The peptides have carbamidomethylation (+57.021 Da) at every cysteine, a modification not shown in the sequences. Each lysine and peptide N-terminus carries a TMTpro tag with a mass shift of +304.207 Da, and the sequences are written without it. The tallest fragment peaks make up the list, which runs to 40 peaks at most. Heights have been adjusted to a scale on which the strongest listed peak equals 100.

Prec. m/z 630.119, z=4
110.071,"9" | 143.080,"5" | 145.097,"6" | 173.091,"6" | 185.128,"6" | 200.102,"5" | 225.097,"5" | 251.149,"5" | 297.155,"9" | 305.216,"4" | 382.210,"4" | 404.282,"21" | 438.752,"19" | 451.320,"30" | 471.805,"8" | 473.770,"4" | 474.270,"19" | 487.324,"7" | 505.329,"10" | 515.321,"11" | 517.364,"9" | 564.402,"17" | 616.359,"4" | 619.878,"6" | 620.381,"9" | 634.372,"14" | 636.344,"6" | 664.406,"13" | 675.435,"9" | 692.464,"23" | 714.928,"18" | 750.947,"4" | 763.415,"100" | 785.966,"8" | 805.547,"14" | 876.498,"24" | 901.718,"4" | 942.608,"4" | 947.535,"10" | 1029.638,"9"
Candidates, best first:
- VTEELAAATAQVSHLQLK (confidence 0.99)
Monoisotopic mass: 2516.4459 Da; Matched intensity: 84%; Bond coverage: 14 of 17; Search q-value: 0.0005; Taxon: Homo sapiens; Measured neutral mass: 2516.447 Da; Residues the ladder does not order: A10-V12
Matched peaks:
m/z 110.071: H immonium
m/z 143.080: internal AA
m/z 145.097: internal AT-CO
m/z 173.091: internal AT
m/z 185.128: internal LA
m/z 200.102: internal AQ
m/z 225.097: internal SH
m/z 251.149: internal HL
m/z 305.216: whole tag
m/z 404.282: b1
m/z 451.320: y1
m/z 471.805: y5 2+
m/z 487.324: b2-H2O
m/z 505.329: b2
m/z 515.321: y6 2+
m/z 564.402: y2
m/z 616.359: b3-H2O
m/z 619.878: y8-H2O 2+
m/z 620.381: y8-H2O 2+ isotope
m/z 634.372: b3
m/z 664.406: y9 2+
m/z 675.435: y3-NH3
m/z 692.464: y3
m/z 714.928: y10 2+
m/z 763.415: b4
m/z 785.966: y12 2+
m/z 805.547: y4
m/z 876.498: b5
m/z 942.608: y5
m/z 947.535: b6
m/z 1029.638: y6

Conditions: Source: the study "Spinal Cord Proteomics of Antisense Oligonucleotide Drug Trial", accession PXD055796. Sample organism: Homo sapiens. Conditions of this sample: run type: fraction series; material: spinal cord tissue; extract: high-pH reversed-phase peptide fraction; fraction: 06. Digestion: trypsin. Note that the data were acquired on Orbitrap Astral with HCD fragmentation.